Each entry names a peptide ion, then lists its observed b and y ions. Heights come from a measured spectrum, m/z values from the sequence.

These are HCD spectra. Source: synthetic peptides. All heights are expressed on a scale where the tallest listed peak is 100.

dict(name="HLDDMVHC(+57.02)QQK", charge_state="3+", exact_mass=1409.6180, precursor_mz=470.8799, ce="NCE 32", mz_values=[147.1128, 251.1503, 275.1714, 350.6634, 366.1772, 400.1976, 403.2299, 424.6896, 465.7178, 481.2041, 504.7049, 523.2313, 563.2606, 568.7343, 580.7448, 612.2446, 637.2868, 700.3195, 711.3130, 799.3879, 848.3719], intensity_values=[96, 89, 11, 45, 21, 9, 6, 26, 11, 100, 22, 25, 58, 17, 19, 67, 13, 63, 69, 13, 14], label=["y1", "b2", "y2", "y5++", "b3", "y6++", "y3", "b7++", "y7++", "b4", "b8++", "y8++", "y4", "b9++", "y9++", "b5", "y10++", "y5", "b6", "y6", "b7"])

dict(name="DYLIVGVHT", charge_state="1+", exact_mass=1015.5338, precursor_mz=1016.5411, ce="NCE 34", mz_values=[257.1244, 279.0975, 356.1928, 392.1816, 413.2143, 505.2657, 512.2827, 604.3341, 625.3668, 661.3555, 738.4509, 760.4240, 897.4828, 901.5142], intensity_values=[81, 64, 8, 100, 29, 26, 23, 5, 6, 17, 1, 4, 4, 1], label=["y2", "b2", "y3", "b3", "y4", "b4", "y5", "b5", "y6", "b6", "y7", "b7", "b8", "y8"])

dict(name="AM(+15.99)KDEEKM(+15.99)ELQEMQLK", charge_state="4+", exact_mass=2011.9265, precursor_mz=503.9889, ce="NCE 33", mz_values=[147.1128, 219.0798, 231.6045, 260.1516, 260.1969, 296.1258, 347.1747, 360.6471, 375.4915, 388.2554, 388.7022, 413.1862, 424.6945, 455.8723, 462.2017, 519.2960, 562.7336, 583.2832, 585.2529, 591.2443, 598.9586, 619.2756, 647.3307, 647.9704, 648.3385, 683.3049, 720.2869, 747.8262, 776.3971, 833.8868, 848.3818], intensity_values=[47, 23, 2, 4, 43, 4, 3, 2, 13, 22, 1, 6, 3, 3, 9, 65, 83, 2, 2, 6, 2, 32, 5, 3, 100, 6, 13, 3, 27, 2, 12], label=["y1", "b2", "b4++", "y4++", "y2", "b5++", "b3", "b6++", "b9+++", "y3", "y6++", "b10+++", "b7++", "b11+++", "b4", "y4", "b9++", "y9++", "b14+++", "b5", "y14+++", "b10++", "y10++", "y15+++", "y5", "b11++", "b6", "b12++", "y6", "y13++", "b7"])